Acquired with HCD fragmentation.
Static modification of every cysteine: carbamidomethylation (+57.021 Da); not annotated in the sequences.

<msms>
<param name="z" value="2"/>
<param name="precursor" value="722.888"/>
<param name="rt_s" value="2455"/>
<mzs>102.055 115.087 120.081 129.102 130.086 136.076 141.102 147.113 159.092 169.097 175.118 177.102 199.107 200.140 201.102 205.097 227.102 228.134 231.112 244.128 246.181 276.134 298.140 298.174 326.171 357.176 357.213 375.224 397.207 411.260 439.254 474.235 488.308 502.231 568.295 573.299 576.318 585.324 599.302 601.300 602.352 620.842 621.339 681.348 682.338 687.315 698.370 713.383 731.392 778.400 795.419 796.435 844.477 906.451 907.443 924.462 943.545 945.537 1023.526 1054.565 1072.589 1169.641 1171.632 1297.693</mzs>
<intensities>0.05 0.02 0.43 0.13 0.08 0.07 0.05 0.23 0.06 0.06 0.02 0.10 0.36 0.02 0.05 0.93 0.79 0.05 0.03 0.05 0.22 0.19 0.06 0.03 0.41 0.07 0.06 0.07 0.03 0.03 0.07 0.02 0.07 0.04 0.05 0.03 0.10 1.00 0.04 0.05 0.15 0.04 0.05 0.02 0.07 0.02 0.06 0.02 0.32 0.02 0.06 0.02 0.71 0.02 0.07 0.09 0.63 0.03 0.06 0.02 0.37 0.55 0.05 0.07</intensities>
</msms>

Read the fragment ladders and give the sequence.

Converting the precursor at m/z 722.888 (2+) to neutral mass gives 1443.761 Da.

y ions: C-terminus first, starting mass water plus a proton (19.018):
y1 147.113: +128.095 = K
y2 246.181: +99.068 = V
y3 375.224: +129.043 = E
y4 488.308: +113.084 = L/I
y5 602.352: +114.044 = N
y6 731.392: +129.040 = E
y7 844.477: +113.085 = L/I
y8 943.545: +99.068 = V
y9 1072.589: +129.044 = E
y10 1169.641: +97.052 = P
y? 1297.693: +128.052 = a gap (could be Q, or A + G, in either order)
Intact peptide (MH+) less the final y ion: 147.08 = F

Reading from the N-terminal end, the b series starts at a proton (1.007):
b2 205.097: +204.090 = a gap (could be F + G, in either order)
b3 276.134: +71.037 = A
b5 502.231: +226.097 = a gap (could be E + P, in either order)
b6 601.300: +99.069 = V

Joining the ladders at b 205.097 and y 1297.693: 57.01 = G

Assigned peptide FGAPEVLENLEVK, theoretical mass 1443.761 Da. The masses do not tell L from I, so that choice is not read from the ladders.

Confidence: 99%
Explained peaks: 102.06 = imm. E, 120.08 = imm. F, 129.10 = y_1-H2O+, 130.09 = y_1-NH3+, 141.10 = AP-CO internal, 147.11 = y_1+, 169.10 = AP internal, 177.10 = a_2+, 199.11 = PE-CO internal, 200.14 = NL-CO internal, 205.10 = b_2+, 227.10 = PE internal, 228.13 = NL internal, 246.18 = y_2+, 276.13 = b_3+, 298.14 = APE internal, 326.17 = PEV internal, 357.18 = LEN internal, 357.21 = y_3-H2O+, 375.22 = y_3+, 397.21 = APEV internal, 439.25 = PEVL internal, 474.24 = a_5+, 488.31 = y_4+, 502.23 = b_5+, 568.30 = PEVLE internal, 573.30 = a_6+, 576.32 = y_10-H2O++, 585.32 = y_10++, 601.30 = b_6+, 602.35 = y_5+, 620.84 = y_11++, 621.34 = y_11++ M+1, 682.34 = PEVLEN internal, 713.38 = y_6-H2O+, 731.39 = y_6+, 844.48 = y_7+, 943.55 = y_8+, 1072.59 = y_9+, 1169.64 = y_10+, 1297.69 = y_12+